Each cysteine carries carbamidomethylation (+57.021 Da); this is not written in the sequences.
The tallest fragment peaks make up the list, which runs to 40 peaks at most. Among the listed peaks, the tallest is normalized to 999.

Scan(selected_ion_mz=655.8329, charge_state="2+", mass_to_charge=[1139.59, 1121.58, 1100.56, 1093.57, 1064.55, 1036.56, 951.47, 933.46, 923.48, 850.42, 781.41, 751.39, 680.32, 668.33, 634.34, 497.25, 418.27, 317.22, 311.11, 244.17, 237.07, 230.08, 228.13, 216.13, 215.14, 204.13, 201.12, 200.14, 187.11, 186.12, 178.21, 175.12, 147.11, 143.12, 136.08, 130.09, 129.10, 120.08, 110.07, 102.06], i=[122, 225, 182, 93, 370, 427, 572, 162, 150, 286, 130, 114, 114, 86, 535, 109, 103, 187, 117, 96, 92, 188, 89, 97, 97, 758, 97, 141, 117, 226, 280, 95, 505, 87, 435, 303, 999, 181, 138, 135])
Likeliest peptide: no reliable match

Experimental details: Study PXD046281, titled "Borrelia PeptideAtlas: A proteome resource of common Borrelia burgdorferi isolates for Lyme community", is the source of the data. The sample was obtained from Borreliella burgdorferi. The sample: run type: fraction series; strain: B31-5A4; extract: total proteome, high pH reversed-phase fractionation; fraction: fraction 10.